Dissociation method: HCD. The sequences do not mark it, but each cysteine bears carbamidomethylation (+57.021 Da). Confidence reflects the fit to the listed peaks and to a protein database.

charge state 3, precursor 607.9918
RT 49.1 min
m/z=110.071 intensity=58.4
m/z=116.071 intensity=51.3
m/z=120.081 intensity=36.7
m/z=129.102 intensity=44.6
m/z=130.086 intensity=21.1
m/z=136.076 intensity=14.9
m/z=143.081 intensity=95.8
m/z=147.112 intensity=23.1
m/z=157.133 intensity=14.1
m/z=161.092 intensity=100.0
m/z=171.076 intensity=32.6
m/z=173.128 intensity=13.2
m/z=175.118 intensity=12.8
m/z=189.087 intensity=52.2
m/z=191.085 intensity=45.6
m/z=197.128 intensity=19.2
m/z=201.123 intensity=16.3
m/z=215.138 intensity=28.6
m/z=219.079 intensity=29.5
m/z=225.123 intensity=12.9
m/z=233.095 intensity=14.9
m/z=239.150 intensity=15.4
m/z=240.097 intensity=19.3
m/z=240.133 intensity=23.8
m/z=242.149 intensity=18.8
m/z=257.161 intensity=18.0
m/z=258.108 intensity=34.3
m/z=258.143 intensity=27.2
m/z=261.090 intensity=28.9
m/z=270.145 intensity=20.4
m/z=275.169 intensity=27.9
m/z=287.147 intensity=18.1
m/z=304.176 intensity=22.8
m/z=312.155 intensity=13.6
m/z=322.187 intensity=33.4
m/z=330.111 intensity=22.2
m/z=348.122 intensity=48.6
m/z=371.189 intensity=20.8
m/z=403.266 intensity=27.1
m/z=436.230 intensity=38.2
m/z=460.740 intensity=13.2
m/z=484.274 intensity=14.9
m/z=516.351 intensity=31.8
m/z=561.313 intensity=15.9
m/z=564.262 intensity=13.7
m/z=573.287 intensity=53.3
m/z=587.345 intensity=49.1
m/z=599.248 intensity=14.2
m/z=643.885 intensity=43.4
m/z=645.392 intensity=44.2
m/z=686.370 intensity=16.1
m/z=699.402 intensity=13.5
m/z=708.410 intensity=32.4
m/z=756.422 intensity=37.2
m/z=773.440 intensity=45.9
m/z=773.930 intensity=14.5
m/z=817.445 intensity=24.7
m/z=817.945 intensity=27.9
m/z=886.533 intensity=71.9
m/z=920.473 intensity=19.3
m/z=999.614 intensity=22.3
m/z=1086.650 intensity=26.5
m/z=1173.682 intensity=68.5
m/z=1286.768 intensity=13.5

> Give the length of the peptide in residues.
Peptide length = 16 residues.

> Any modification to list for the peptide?
Yes, the peptide has deamidation on Q11.

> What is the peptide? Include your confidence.
TSSMEISSILQ(deam)ELKRV [almost certain]

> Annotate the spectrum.
- 886.533: y7
- 999.614: y8
- 1086.650: y9
- 1173.682: y10
- 587.345: y10++
- 1286.768: y11
- 643.885: y11++
- 708.410: y12++
- 773.930: y13++
- 817.445: y14++
- 189.087: b2
- 257.161: y2-NH3
- 756.422: y6-NH3
- 699.402: y12-H2O++
- 171.076: b2-H2O
- 258.108: b3-H2O
- 161.092: a2
- 330.111: int(SME-H2O)
- 348.122: int(SME)
- 817.945: y14++ isotope

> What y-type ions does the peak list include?
y7, y8, y9, y10, y11, y12, y13 and y14.